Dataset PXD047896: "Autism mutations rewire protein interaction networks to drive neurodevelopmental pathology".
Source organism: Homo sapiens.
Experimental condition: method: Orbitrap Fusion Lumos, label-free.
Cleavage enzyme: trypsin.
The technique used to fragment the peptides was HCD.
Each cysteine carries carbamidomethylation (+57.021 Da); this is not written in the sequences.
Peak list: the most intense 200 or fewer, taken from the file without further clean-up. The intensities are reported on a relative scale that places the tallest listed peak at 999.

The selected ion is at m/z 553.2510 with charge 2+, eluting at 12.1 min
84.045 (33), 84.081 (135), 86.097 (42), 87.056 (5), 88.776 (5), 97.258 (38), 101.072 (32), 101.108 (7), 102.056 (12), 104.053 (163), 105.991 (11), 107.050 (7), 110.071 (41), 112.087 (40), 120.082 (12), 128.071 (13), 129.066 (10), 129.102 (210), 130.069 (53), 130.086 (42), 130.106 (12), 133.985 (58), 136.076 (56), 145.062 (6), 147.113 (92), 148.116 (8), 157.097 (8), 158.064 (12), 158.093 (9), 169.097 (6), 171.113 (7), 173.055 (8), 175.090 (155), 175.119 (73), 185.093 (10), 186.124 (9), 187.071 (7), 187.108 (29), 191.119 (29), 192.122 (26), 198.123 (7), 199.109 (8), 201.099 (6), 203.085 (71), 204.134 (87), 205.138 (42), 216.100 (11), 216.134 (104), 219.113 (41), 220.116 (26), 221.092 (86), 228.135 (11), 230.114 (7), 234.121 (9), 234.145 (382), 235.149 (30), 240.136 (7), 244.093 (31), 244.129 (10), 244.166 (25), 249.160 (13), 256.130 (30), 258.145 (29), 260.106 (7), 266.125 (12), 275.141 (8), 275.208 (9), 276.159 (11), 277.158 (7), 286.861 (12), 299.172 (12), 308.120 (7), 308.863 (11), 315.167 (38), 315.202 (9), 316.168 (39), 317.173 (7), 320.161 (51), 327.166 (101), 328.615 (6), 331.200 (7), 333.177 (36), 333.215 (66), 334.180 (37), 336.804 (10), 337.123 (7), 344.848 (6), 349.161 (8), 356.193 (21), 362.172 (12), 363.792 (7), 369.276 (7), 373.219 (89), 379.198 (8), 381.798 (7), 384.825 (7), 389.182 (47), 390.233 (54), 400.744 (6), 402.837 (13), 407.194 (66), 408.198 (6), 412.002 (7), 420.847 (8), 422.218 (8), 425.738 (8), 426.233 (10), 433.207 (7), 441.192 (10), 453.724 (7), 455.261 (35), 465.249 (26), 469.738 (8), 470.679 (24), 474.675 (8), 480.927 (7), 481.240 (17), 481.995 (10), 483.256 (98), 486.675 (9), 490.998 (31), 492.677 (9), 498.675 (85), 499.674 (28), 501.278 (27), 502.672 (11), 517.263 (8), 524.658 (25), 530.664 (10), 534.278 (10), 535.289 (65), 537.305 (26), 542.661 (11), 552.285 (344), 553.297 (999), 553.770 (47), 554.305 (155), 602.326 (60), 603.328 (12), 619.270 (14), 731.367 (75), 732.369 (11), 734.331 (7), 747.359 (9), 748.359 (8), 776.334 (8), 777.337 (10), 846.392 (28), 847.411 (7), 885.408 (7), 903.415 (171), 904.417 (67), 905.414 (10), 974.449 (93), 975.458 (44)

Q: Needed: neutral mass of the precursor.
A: 1104.487 Da, i.e. (m/z − 1.00728) × 2.

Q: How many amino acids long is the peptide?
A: The peptide is 10 residues long.

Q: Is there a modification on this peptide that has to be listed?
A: No, none.

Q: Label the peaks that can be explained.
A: y1 +R (175.12), y3 +PT (373.22), y4 +Q (501.28), y5 +T (602.33), y6 +E (731.37), y7 +D (846.39), y8 +G (903.42), y9 +A (974.45), b2 +MA (203.09), b3 +G (260.11), y1-NH3 (158.09), y3-NH3 (356.19), y8-H2O (885.41), a2 (175.09), int AGD (244.09), int TQP (327.17), imm. E-H2O (84.05), imm. Q (101.07), imm. E (102.06), imm. M (104.05), imm. R-NH3 (112.09), y5 iso1 (603.33), y6 iso1 (732.37), y8 iso1 (904.42), y8 iso2 (905.41), y9 iso1 (975.46)

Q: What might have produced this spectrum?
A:
1. MAGDETQPTR (confidence 99%)

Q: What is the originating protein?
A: Splicing regulatory glutamine/lysine-rich protein 1 (SREK1, Q8WXA9), residues 98 to 107.